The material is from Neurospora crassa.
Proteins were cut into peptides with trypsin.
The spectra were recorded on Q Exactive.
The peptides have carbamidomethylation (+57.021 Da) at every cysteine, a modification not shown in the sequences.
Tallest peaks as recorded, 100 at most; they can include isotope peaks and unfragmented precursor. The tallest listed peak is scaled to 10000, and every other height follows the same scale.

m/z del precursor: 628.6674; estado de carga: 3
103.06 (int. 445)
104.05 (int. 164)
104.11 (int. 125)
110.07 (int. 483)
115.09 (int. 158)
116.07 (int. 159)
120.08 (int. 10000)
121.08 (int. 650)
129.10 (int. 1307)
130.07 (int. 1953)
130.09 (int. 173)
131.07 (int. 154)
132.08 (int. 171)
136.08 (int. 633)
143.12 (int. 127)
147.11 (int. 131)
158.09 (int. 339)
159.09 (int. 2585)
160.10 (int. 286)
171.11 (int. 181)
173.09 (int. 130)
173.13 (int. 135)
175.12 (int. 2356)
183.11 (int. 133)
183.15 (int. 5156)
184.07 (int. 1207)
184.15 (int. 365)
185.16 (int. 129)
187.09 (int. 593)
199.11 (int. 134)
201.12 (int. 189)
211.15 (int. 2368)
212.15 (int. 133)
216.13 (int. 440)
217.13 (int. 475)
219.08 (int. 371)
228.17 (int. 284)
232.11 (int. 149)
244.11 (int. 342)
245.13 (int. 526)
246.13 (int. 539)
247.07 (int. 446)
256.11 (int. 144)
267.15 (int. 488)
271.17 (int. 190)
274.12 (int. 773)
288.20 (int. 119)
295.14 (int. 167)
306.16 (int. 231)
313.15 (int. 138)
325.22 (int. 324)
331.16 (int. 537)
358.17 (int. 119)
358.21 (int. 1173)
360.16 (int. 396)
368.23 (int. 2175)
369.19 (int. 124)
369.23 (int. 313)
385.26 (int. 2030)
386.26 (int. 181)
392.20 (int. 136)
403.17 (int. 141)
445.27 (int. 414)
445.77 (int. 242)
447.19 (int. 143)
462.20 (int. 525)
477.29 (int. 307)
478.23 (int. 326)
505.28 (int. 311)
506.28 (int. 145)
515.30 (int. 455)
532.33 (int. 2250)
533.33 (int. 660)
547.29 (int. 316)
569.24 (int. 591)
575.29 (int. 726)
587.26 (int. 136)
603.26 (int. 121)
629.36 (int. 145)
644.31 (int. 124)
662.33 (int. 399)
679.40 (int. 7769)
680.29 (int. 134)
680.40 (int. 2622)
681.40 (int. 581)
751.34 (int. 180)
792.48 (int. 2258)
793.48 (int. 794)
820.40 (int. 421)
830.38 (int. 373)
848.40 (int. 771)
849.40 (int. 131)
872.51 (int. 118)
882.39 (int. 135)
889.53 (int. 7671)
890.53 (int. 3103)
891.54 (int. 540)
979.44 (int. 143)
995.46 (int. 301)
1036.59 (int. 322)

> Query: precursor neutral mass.
It is 1882.980 Da, since (m/z − 1.00728) × 3 gives that value.

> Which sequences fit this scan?
- SKDMISWFPIFFPLR - 99%

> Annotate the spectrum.
120.08 imm(F)
679.40 y5
889.53 y7
183.15 int PI-CO
890.53 y7 13C
680.40 y5 13C
159.09 imm(W)
211.15 int PI
175.12 y1
792.48 y6
532.33 y4
368.23 y3-NH3
385.26 y3
358.21 int FPI
793.48 y6 13C
274.12 int SW
848.40 b7
575.29 b5
533.33 y4 13C
121.08 imm(F) 13C
681.40 y5 13C2
891.54 y7 13C2
246.13 int SW-CO
331.16 b3
245.13 int MI
462.20 b4
267.15 int FF-CO
515.30 y4-NH3
247.07 int DM
216.13 b2
445.27 y7(2+)
662.33 b6
360.16 int DMI
830.38 b7-H2O
219.08 int DM-CO
184.15 int PI-CO 13C
158.09 y1-NH3
1036.59 y8
547.29 a5
369.23 y3-NH3 13C
995.46 b8
160.10 imm(W) 13C
445.77 y7(2+) 13C
271.17 y2-NH3
201.12 int IS
386.26 y3 13C
295.14 int FF
104.05 imm(M)
256.11 int SW-H2O
447.19 int DMIS
313.15 b3-H2O
392.20 int FFP
173.13 int IS-CO
199.11 b2-NH3
212.15 int PI 13C
183.11 int IS-H2O
849.40 b7 13C
644.31 b6-H2O
288.20 y2
872.51 y7-NH3

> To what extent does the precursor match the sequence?
The theoretical value, m/z 628.6674, yields a relative error of 0.0 ppm.

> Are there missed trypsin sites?
Cleavage did not occur after K2; the total is 1.

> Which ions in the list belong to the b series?
b2, b3, b4, b5, b6, b7 and b8.

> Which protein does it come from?
Protein arginine N-methyltransferase (pp-2, V5INM3), residues 724 to 738.